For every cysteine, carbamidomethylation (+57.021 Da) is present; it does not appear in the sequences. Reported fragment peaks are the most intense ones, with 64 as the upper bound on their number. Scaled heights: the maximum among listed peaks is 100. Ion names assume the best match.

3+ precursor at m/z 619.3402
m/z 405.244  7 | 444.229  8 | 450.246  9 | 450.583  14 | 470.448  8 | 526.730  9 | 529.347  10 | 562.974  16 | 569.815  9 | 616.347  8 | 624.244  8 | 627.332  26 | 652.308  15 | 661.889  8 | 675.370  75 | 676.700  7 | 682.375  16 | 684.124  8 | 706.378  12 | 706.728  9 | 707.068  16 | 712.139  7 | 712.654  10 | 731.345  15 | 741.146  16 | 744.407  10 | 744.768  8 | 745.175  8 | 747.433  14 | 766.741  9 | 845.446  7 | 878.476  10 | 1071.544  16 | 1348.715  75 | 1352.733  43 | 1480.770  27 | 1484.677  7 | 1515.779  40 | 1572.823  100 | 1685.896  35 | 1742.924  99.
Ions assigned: 444.23 y4, 569.82 y10^2, 627.33 y11^2, 652.31 y6, 878.48 y8, 1352.73 y12, 1515.78 y13, 1572.82 y14, 1685.90 y15, 1742.92 y16
Best match: IGLGYVDLFLLHAPGDR
Est. probability: 99%
Next best: none
Elemental formula: C87H134N22O23 | Monoisotopic mass: 1854.9992 Da | Precursor error: -0.2 ppm | Cleavages seen: 10 of 16 | Measured neutral mass: 1854.999 Da | Order taken from the database: L8-F9, H12-A13, P14-R17

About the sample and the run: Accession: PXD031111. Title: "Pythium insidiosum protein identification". The sample originates from Pythium sp. PV So7. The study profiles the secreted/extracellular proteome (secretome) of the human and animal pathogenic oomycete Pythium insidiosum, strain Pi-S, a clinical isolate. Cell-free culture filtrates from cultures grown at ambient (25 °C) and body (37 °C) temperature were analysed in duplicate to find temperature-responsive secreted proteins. Cell-free culture filtrate from Sabouraud dextrose broth cultures (7 days), concentrated, separated by SDS-PAGE, gel lanes cut and in-gel trypsin digested; nano-LC C18 (45 min gradient), micrOTOF-Q II data-dependent MS/MS; Mascot search against the Pi-S genome. Sample conditions: strain: Pi-S; material: cell-free culture filtrate; medium: Sabouraud dextrose broth; time: 7 days; treatment: 37 °C (body temperature). Proteolysis: trypsin. Acquisition instrument: Bruker Daltonics micrOTOF series.